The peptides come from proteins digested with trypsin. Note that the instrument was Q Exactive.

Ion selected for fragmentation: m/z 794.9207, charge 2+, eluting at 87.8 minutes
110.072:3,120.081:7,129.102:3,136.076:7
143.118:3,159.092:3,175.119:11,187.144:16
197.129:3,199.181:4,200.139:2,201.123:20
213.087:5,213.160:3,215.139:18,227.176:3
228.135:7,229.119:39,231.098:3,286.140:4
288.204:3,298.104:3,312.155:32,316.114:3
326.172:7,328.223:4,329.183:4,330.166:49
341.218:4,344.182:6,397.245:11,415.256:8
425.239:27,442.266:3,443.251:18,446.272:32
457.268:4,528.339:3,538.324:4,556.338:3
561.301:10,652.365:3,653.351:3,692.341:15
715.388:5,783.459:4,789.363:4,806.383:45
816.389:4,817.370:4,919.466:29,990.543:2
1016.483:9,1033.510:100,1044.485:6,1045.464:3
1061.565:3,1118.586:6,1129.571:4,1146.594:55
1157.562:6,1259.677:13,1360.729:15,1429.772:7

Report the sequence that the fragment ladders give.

The precursor is at m/z 794.9207, its charge is 2+, and its neutral mass is 1587.827 Da.

The y ladder begins at 19.018 (water plus a proton) and is read from the C-terminus:
y1 175.119: +156.101 = R
y2 288.204: +113.085 = L/I
y4 446.272: +158.068 = a gap that could be A + S, or G + T
y5 561.301: +115.029 = D
y6 692.341: +131.040 = M
y7 806.383: +114.042 = N
y8 919.466: +113.083 = L/I
y9 1033.510: +114.044 = N
y10 1146.594: +113.084 = L/I
y11 1259.677: +113.083 = L/I
y12 1360.729: +101.052 = T
From the last y ion to the whole peptide (MH+): 228.11 = a gap that could be D + L/I, or E + V, or M + P, or N + N

b ladder, read from the N-terminal end, beginning with a proton (1.007):
b2 229.119: +228.112 = a gap that could be D + L/I, or E + V, or M + P
b3 330.166: +101.047 = T
b4 443.251: +113.085 = L/I
b5 556.338: +113.087 = L/I
b7 783.459: +227.121 = a gap that could be A + R, or L/I + N, or Q + V

Putting the steps together: <228.112>TLLNLNMD<158.068>LR. This is not a full sequence. I and L are not distinguished.

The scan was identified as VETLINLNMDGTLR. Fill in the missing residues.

228.112: VE, 228.111 by calculation
158.068: GT, 158.069 by calculation
Whole peptide: calculated 1587.829 Da, measured 1587.827.

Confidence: 99%
Fragment ions: 1033.510: y_9 | 1146.594: y_10 | 330.166: b_3 | 806.383: y_7 | 229.119: b_2 | 446.272: y_4 | 312.155: b_3-H2O | 919.466: y_8 | 425.239: b_4-H2O | 201.123: a_2 | 443.251: b_4 | 215.139: TL internal | 187.144: TL-CO internal | 1360.729: y_12 | 692.341: y_6 | 1259.677: y_11 | 175.119: y_1 | 561.301: y_5 | 1016.483: y_9-NH3 | 415.256: a_4 | 228.135: IN internal | 326.172: ETL-H2O internal | 344.182: ETL internal | 213.087: ET-H2O internal | 457.268: ETLI internal | 199.181: LI-CO internal | 1129.571: y_10-NH3 | 789.363: y_7-NH3 | 538.324: b_5-H2O | 328.223: TLI internal | 783.459: b_7 | 341.218: LIN internal | 442.266: TLIN internal | 528.339: a_5 | 197.129: TL-H2O internal | 227.176: LI internal | 288.204: y_2 | 653.351: b_6-NH3 | 231.098: ET internal | 652.365: b_6-H2O | 556.338: b_5 | 200.139: IN-CO internal